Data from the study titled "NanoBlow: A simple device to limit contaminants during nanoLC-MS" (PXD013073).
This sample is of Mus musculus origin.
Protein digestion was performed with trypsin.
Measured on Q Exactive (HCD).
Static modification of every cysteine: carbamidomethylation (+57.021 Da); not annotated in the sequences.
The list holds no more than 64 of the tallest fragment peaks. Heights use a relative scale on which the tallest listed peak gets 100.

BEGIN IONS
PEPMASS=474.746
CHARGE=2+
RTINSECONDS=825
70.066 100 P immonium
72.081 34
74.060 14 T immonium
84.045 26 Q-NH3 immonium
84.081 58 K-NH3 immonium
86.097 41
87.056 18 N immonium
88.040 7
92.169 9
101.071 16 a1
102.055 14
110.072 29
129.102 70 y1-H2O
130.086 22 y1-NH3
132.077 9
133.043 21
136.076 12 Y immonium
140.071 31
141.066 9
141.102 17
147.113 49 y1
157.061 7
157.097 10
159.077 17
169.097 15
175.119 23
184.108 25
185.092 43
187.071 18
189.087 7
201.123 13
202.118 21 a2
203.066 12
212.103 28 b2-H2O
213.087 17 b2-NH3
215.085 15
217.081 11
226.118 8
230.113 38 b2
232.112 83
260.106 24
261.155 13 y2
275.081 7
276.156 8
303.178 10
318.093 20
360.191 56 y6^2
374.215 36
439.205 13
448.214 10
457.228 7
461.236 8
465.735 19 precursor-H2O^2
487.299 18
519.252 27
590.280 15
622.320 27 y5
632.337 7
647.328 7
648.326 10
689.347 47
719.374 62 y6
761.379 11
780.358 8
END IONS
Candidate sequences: {"QTPPTYNK": "95%"}
Modified residues: none
Theoretical neutral mass: 947.4712 Da
Backbone bonds with an ion: 4 of 7
From protein: V-type proton ATPase 116 kDa subunit a 1 (Atp6v0a1, Q9Z1G4)
Position in protein: 366-373
Organism: Mus musculus
Precursor neutral mass: 947.477 Da
Termini: one end was not made by the enzyme
Residues the ladder does not order: Q1-T2, P4-Y6